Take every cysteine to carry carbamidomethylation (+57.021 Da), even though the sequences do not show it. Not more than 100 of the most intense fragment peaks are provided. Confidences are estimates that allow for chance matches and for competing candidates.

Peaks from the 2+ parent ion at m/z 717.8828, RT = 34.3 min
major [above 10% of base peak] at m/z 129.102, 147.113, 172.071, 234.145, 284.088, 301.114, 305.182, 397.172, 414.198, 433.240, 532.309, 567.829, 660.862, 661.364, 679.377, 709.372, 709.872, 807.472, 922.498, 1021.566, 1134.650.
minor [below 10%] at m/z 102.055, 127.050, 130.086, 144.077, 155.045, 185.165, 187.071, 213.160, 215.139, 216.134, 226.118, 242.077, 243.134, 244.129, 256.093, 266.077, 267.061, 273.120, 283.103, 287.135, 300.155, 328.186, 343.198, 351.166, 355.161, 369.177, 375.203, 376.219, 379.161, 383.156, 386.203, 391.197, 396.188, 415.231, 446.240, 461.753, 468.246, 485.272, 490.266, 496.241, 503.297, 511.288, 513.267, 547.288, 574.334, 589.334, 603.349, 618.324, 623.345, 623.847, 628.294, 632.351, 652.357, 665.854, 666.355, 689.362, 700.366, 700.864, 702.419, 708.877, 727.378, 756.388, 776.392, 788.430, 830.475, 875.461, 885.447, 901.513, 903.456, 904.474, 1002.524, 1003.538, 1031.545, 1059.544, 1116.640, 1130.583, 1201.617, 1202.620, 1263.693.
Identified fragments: 147.113 (y1), 234.145 (y2), 305.182 (y3), 376.219 (y4), 433.240 (y5), 532.309 (y6), 679.377 (y7), 807.472 (y8), 922.498 (y9), 461.753 (y9++), 1021.566 (y10), 511.288 (y10++), 1134.650 (y11), 567.829 (y11++), 1263.693 (y12), 632.351 (y12++), 660.862 (y13++), 172.071 (b2), 301.114 (b3), 414.198 (b4), 513.267 (b5), 628.294 (b6), 756.388 (b7), 903.456 (b8), 1002.524 (b9), 1059.544 (b10), 1130.583 (b11), 1201.617 (b12), 129.102 (y1-H2O), 130.086 (y1-NH3), 216.134 (y2-H2O), 415.231 (y5-H2O), 661.364 (y7-H2O), 1116.640 (y11-H2O), 623.345 (y12-H2O++), 155.045 (b2-NH3), 283.103 (b3-H2O), 284.088 (b3-NH3), 396.188 (b4-H2O), 397.172 (b4-NH3), 496.241 (b5-NH3), 885.447 (b8-H2O), 144.077 (a2), 273.120 (a3), 386.203 (a4), 485.272 (a5), 875.461 (a8), 1031.545 (a10), 708.877 (precursor-H2O++), 709.372 (precursor-NH3++), 185.165 (int. LV-CO), 187.071 (int. GE), 213.160 (int. LV), 215.139 (int. EL-CO), 243.134 (int. EL), 244.129 (int. DK), 287.135 (int. GAAS), 300.155 (int. GEL), 328.186 (int. LVD), 343.198 (int. VDK), 375.203 (int. FVGA), 391.197 (int. DKF), 490.266 (int. VDKF), 102.055 (E immonium), 623.847 (y12-H2O++ 13C), 709.872 (precursor-NH3++ 13C), 1202.620 (b12 13C)
ID: NGELVDKFVGAASK
Conf.: confident
Mods: none | Calculated mass: 1433.7514 Da | Precursor error: -0.3 ppm | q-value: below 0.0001 | Species: Prevotella intermedia | Order not fixed by the main ion series: none

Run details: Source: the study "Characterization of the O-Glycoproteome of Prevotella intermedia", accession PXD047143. The sample comes from Prevotella intermedia ATCC 25611 = DSM 20706. The sample: strain: ATCC 25611. The protein sample was treated with trypsin for digestion. Instrument of acquisition: Orbitrap Fusion Lumos.